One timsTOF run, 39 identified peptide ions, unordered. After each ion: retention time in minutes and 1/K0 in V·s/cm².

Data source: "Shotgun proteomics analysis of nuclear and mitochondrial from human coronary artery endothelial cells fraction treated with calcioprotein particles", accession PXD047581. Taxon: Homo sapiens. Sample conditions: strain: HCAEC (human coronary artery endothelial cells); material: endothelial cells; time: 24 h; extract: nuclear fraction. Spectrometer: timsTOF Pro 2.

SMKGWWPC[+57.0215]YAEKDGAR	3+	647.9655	21.8	0.904
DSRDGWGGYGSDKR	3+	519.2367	9.0	0.816
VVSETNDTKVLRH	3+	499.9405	8.6	0.794
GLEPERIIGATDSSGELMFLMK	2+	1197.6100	46.4	1.302
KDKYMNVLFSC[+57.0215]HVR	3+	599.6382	19.2	0.879
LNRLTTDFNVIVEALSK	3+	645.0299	47.5	0.829
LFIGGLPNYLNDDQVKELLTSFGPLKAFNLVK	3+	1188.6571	53.5	1.251
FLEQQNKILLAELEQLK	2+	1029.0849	44.9	1.235
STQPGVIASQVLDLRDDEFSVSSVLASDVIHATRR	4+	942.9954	50.1	1.125
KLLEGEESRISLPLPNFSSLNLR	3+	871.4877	45.1	1.008
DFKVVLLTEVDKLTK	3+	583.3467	44.2	0.895
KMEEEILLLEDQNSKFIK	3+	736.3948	34.9	1.007
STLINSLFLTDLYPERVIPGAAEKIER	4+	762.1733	48.8	0.988
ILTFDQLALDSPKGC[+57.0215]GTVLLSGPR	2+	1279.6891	44.5	1.465
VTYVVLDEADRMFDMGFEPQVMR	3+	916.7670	50.5	1.108
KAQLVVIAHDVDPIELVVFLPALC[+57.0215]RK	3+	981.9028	50.6	1.174
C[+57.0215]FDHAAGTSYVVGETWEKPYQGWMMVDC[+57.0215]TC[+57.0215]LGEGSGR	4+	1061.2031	43.0	1.092
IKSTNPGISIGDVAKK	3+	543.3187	15.1	0.881
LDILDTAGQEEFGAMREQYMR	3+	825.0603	41.6	1.012
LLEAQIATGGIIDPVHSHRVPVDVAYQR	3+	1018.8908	35.5	1.103
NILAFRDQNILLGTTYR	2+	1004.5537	39.7	1.200
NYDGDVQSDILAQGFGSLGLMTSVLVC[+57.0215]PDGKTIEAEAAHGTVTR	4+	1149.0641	51.7	1.256
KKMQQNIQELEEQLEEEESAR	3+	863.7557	30.2	0.941
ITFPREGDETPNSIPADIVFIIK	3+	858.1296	48.4	0.970
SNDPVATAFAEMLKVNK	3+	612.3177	44.4	0.895
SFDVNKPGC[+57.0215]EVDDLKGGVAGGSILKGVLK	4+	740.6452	36.2	0.995
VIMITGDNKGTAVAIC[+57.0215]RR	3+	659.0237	19.5	0.953
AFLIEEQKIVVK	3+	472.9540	28.5	0.763
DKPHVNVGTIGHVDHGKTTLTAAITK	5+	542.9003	18.7	0.870
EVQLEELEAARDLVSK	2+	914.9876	36.6	1.175
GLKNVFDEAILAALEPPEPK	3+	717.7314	49.7	0.980
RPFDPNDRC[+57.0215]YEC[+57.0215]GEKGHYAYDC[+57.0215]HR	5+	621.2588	11.5	0.886
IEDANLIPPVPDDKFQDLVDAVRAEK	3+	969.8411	45.9	1.053
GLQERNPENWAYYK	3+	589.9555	20.2	0.799
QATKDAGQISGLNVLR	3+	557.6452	22.4	0.858
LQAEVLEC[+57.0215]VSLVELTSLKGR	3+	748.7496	46.1	0.987
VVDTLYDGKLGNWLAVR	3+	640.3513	40.8	0.938
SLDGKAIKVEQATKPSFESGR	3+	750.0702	16.4	0.979
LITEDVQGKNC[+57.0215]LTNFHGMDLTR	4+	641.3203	31.1	0.954